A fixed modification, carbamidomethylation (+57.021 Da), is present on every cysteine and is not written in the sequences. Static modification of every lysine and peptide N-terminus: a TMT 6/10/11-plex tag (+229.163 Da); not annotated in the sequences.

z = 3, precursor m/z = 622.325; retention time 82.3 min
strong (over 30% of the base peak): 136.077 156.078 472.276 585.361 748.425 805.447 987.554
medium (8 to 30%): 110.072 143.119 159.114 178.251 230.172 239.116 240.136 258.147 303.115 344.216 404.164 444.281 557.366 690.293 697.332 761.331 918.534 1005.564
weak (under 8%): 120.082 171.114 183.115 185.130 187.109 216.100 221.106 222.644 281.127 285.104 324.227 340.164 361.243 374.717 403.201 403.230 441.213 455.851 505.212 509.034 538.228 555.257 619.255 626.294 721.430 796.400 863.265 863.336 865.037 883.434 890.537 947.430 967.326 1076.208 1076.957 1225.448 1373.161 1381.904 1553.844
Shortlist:
* NQLYGISVAANTTM(+15.99)H [0.99]
Modified residues: oxidation on M14 | Chemical formula: C77[13C]4H130N21[15N]O26S | Monoisotopic mass: 1863.9352 Da | Neutral mass: 1863.953 Da | Order not shown by the fragments: none
Peak assignments:
  110.072 H immonium
  136.077 Y immonium
  143.119 int(GI-CO)
  156.078 y1
  159.114 int(SV-CO)
  171.114 int(GI)
  187.109 int(SV)
  216.100 int(NT)
  230.172 tag ion
  239.116 y2-CH4SO
  240.136 int(GIS-H2O)
  258.147 int(GIS)
  285.104 y2-H2O
  303.115 y2
  340.164 y3-CH4SO
  344.216 b1
  404.164 y3
  441.213 y4-CH4SO
  444.281 a2
  472.276 b2
  505.212 y4
  555.257 y5-CH4SO
  557.366 a3
  585.361 b3
  619.255 y5
  626.294 y6-CH4SO
  690.293 y6
  697.332 y7-CH4SO
  748.425 b4
  761.331 y7
  796.400 y8-CH4SO
  805.447 b5
  883.434 y9-CH4SO
  890.537 a6
  918.534 b6
  947.430 y9
  987.554 b7-H2O
  1005.564 b7

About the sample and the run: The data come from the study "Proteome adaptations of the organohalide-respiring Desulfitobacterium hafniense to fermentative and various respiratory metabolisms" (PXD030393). The sample derives from Desulfitobacterium hafniense DCB-2. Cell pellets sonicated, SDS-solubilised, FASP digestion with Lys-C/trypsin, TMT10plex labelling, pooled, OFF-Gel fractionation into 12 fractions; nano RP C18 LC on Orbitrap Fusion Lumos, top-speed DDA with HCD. Recorded for this sample: strain: DCB-2; material: cells; extract: OFF-Gel peptide fraction; fraction: 10. The enzyme used for digestion was trypsin. The mass spectrometer used was Orbitrap Fusion Lumos, with HCD as the fragmentation method.